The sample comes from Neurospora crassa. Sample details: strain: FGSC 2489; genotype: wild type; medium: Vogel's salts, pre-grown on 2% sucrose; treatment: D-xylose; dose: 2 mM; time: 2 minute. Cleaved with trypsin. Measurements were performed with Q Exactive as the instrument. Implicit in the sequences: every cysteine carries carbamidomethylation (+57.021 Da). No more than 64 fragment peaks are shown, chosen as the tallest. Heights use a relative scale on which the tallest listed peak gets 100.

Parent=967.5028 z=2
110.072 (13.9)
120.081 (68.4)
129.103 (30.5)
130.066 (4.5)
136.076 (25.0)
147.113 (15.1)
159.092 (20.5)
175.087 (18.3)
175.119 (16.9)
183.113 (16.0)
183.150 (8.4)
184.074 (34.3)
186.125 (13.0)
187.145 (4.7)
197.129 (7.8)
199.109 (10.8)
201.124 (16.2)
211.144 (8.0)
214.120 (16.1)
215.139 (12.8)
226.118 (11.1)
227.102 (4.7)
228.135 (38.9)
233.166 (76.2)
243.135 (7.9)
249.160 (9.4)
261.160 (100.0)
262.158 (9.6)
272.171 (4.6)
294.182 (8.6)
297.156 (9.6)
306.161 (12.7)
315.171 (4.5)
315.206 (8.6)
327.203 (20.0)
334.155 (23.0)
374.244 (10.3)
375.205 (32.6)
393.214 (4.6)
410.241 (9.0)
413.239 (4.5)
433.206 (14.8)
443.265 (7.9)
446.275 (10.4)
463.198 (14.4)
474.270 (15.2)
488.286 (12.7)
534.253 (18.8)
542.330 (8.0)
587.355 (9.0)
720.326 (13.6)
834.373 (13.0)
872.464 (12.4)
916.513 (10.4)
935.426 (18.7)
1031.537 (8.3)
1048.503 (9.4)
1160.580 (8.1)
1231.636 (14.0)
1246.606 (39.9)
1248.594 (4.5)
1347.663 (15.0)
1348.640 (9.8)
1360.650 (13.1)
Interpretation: IFLNVTPTITNWTGDNK
Match confidence: 98%
Alternative assignments: none in contention
Modified residues: none
Calculated mass: 1932.9945 Da
Precursor mass error: -1.8 ppm
Intensity explained: 65%
Backbone bonds with an ion: 12 of 16
Protein match: Trafficking protein particle complex subunit BET3 (NCU05796, V5ILR3)
Protein positions: 95-111
Taxon: Neurospora crassa
Stretches of unproven order: I1-F2, P7-T8, G14-N16
Fragment ions: y(1)+ 147.113, y(4)+ 433.206, y(5)+ 534.253, y(6)+ 720.326, y(7)+ 834.373, y(8)+ 935.426, y(9)+ 1048.503, y(11)+ 1246.606, y(12)+ 1347.663, b(2)+ 261.160, b(3)+ 374.244, b(4)+ 488.286, b(5)+ 587.355, y(1)-H2O+ 129.103, a(2)+ 233.166, internal-VT-H2O 183.113, internal-NV-CO 186.125, internal-TI-CO 187.145, internal-TI-H2O 197.129, internal-TP 199.109, internal-VT 201.124, internal-NV 214.120, internal-TI 215.139, internal-LN 228.135, internal-LNV 327.203, internal-FLN 375.205, internal-TPTI 413.239, internal-FLNV 474.270, imm F 120.081, imm W 159.092